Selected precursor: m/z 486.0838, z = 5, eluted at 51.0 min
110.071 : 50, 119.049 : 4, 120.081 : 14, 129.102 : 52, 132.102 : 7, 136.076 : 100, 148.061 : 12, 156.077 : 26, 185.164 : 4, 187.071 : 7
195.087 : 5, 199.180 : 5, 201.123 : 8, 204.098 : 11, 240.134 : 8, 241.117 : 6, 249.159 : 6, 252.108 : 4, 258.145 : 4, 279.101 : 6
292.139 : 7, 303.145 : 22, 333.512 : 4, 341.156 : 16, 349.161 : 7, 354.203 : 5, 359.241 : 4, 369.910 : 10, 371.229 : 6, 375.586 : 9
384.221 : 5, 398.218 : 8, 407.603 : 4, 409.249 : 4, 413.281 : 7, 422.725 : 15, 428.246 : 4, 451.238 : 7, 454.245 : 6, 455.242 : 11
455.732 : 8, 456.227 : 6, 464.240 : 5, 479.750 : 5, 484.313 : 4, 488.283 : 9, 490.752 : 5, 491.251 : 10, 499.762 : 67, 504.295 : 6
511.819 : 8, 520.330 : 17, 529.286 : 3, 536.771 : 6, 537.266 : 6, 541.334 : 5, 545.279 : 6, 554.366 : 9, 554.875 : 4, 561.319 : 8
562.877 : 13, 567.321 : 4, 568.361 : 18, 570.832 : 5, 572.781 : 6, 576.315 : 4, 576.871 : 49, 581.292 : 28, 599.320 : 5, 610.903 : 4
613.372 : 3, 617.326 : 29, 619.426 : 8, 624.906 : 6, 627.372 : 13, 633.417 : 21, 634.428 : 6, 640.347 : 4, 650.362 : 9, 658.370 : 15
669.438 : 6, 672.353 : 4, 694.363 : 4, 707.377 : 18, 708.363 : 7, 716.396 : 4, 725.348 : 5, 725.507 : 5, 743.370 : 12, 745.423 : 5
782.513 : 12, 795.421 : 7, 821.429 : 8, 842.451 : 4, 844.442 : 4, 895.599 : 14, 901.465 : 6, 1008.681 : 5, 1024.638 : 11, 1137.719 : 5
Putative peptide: KELLKIKADIIYPGHGPVIHNA
Estimated probability: 0.99
Alternative assignments: -
PTMs: none | Molecular formula: C113H184N30O29 | Calculated mass: 2425.3846 Da | Mass error: -0.8 ppm | Intensity explained: 50% | From protein: Endoribonuclease LACTB2 (LACTB2, Q53H82) | Location: 185-206 | Order taken from the database: K1-E2, K5-D9, P17-V18, N21-A22
Annotated peaks: 136.076 Imm-Y, 499.762 y10²⁺, 110.071 Imm-H, 576.871 b10²⁺, 581.292 y11²⁺, 633.417 b11²⁺, 568.361 b10-NH3²⁺, 707.377 y7, 520.330 b9²⁺, 341.156 y3, 422.725 y8²⁺, 204.098 y2, 491.251 y10-NH3²⁺, 650.362 y6, 240.134 b2-H2O, 511.819 b9-NH3²⁺, 187.071 y2-NH3, 451.238 y9²⁺, 292.139 internal-PGH, 349.161 internal-PGHG, 624.906 b11-NH3²⁺, 572.781 y11-NH3²⁺, 545.279 internal-PGHGPV, 241.117 b2-NH3, 371.229 b3, 901.465 y9, 454.245 y4, 195.087 internal-GH, 354.203 b3-NH3, 484.313 b4, 258.145 b2, 252.108 internal-HN, 333.512 y10³⁺, 842.451 y16-H2O²⁺, 844.442 y8

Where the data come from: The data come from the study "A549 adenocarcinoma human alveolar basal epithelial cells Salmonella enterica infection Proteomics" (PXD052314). Species in the dataset: Escherichia coli and Homo sapiens. The sample: strain: A549; material: cells. Peptides analyzed as is, no protease digest. Instrument: Orbitrap Exploris 480; fragmentation: HCD.